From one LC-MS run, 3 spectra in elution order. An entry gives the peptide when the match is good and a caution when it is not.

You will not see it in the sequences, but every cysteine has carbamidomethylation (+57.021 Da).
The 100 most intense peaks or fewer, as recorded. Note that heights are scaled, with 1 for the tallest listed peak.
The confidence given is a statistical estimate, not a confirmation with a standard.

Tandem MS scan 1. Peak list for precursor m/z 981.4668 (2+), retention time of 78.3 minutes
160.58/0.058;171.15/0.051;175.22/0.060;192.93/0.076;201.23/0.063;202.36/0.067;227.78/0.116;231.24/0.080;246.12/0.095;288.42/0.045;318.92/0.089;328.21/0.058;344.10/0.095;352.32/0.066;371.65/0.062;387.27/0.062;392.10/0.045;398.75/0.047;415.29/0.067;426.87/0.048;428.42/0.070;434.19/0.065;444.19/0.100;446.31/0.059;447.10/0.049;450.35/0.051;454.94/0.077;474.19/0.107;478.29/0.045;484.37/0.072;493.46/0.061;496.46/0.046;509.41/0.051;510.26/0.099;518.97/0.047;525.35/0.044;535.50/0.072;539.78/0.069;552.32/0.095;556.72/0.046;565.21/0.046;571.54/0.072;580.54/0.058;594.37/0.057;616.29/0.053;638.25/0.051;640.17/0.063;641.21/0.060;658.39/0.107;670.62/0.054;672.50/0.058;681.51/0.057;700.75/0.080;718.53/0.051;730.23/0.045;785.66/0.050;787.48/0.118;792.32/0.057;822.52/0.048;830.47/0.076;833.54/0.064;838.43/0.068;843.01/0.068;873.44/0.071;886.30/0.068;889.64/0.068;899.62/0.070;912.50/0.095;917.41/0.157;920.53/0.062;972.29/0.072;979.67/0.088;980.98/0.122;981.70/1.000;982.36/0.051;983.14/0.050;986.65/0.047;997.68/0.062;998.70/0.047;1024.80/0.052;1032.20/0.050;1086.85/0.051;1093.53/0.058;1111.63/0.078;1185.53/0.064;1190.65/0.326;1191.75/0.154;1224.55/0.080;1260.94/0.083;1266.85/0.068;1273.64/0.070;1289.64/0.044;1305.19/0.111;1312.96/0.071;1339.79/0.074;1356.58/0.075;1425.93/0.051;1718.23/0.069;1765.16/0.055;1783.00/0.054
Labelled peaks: y1+ (175.22), a4+ (444.19), b5+ (571.54), b6+ (658.39), y7-NH3+ (833.54), y16++ (917.41), precursor-H2O++ (972.29), y9+ (1093.53), b10+ (1111.63), y10+ (1190.65), y10+ isotope (1191.75)
Possible peptides:
- QDLDVSIPDQTNFSEPR selected as M+1 (30%)

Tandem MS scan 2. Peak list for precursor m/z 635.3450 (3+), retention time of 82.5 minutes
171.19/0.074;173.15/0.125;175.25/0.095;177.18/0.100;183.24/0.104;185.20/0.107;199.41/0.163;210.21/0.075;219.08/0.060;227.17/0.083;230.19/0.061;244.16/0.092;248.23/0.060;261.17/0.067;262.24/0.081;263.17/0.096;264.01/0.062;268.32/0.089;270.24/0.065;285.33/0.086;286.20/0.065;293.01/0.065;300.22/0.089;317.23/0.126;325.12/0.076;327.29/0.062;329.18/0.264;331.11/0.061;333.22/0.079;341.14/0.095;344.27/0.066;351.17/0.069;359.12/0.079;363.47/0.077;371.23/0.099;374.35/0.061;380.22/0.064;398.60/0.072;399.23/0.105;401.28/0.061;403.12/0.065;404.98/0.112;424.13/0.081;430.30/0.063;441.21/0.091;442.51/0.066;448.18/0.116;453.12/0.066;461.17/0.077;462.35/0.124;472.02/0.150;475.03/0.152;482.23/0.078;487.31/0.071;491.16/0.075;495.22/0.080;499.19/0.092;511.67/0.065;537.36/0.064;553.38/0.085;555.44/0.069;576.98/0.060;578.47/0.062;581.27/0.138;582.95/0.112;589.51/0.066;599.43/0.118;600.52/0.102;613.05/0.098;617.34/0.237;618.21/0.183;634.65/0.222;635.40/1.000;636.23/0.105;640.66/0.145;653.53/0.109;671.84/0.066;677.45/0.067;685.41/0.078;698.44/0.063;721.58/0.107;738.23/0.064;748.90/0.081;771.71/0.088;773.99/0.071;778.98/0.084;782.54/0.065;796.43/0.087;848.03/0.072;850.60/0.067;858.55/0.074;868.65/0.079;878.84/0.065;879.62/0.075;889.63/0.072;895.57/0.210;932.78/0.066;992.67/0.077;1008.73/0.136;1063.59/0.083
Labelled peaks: y2+ (248.23), b11++ (578.47), y8+ or b9+ (895.57), b10+ or y9+ (1008.73)
Possible peptides:
- LIEPTGGQVIFNGTDITK selected as M+1 (99%)

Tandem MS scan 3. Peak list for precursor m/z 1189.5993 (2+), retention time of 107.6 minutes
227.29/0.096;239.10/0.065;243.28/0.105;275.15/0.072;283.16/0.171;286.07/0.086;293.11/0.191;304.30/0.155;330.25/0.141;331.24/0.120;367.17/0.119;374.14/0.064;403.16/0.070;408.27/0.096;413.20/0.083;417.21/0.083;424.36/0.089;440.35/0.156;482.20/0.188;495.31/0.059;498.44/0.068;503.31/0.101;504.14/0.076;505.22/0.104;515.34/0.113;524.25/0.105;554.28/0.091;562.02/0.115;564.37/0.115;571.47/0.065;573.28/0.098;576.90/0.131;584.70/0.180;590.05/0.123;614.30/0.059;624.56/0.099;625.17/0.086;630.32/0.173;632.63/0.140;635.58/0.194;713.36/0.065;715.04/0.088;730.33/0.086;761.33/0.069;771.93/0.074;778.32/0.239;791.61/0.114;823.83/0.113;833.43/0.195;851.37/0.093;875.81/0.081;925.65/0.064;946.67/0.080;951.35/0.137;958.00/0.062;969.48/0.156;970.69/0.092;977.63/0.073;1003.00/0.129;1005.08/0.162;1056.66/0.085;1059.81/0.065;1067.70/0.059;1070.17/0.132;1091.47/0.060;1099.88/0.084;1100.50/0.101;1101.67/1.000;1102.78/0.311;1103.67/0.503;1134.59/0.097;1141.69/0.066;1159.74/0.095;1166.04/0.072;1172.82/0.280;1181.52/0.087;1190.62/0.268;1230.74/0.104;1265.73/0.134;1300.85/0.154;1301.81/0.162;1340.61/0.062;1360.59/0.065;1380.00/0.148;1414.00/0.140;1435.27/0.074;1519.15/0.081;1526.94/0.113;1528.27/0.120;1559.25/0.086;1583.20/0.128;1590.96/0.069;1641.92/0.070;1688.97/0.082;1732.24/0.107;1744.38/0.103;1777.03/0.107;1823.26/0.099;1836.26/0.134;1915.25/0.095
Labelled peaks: b5+ (564.37), y6+ (632.63), b6+ (635.58), b8-H2O+ (833.43), b8+ (851.37), y9+ (875.81), b9-H2O+ (946.67), b10-H2O+ (1059.81), y11+ (1101.67), y11+ isotope (1102.78), y12+ (1172.82), y13+ (1300.85), y14+ (1414.00), y15+ (1526.94), y16+ (1641.92), y19+ (1915.25)
Possible peptides:
- DFSLTATDLLQAPEGSVTEAGVR selected as M+1 (99%)

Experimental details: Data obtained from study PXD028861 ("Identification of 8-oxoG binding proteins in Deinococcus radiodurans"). The sample analysed here came from Deinococcus radiodurans R1 = ATCC 13939 = DSM 20539. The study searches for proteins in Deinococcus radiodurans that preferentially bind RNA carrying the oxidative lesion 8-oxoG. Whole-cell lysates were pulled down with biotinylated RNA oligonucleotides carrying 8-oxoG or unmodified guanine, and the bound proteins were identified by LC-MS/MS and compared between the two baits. Conditions of this sample: strain: R1 (ATCC 13939); material: whole-cell lysate; genotype: wild type; treatment: 8-oxoG-modified RNA bait; medium: TGY; time: harvested at OD600 0.8; extract: RNA affinity pull-down eluate. The proteins had been digested by trypsin. Fragmentation technique: HCD. Fragment masses are of low resolution, good to about 0.5 m/z.